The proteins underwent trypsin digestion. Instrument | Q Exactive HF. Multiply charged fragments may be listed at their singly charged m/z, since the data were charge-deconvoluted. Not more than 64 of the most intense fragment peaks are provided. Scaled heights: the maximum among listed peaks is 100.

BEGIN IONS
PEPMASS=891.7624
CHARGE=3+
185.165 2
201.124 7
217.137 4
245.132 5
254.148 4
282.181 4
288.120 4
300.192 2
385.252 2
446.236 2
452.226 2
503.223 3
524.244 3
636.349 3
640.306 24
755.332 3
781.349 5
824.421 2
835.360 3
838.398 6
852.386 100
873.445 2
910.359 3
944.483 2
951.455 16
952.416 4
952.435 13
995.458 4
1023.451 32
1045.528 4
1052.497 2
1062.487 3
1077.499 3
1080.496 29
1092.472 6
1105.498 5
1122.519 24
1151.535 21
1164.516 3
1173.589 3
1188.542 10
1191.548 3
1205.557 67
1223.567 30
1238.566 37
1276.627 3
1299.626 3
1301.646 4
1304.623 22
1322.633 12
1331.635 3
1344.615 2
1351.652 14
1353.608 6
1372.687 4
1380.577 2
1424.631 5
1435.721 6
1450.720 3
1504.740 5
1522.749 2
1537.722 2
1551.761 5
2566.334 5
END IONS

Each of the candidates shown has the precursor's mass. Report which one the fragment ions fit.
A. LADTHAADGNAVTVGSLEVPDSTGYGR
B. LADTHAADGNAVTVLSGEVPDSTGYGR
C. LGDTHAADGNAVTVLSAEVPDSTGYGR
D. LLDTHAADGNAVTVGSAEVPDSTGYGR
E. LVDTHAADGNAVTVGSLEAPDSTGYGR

Answer: C
Looking at matched b and y ions, we get 7 for A, 7 for B, 20 for C, 10 for D and 4 for E.

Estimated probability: 99%
Fragment annotation: 201.124 is VT internal, 282.181 is VTV-H2O internal, 288.120 is SAE internal, 300.192 is VTV internal, 452.226 is y4, 503.223 is b11-H2O²⁺, 524.244 is b5, 640.306 is y6, 755.332 is y7, 781.349 is b8, 835.360 is y8-NH3, 852.386 is y8, 951.455 is y9, 952.416 is b10, 995.458 is a11, 1023.451 is b11, 1052.497 is b22-NH3²⁺, 1062.487 is y10-H2O, 1080.496 is y10, 1105.498 is b12-NH3, 1122.519 is b12, 1151.535 is y11, 1205.557 is b13-H2O, 1223.567 is b13, 1238.566 is y12, 1304.623 is b14-H2O, 1322.633 is b14, 1351.652 is y13, 1435.721 is b15, 1450.720 is y14, 1504.740 is b16-H2O, 1522.749 is b16, 1551.761 is y15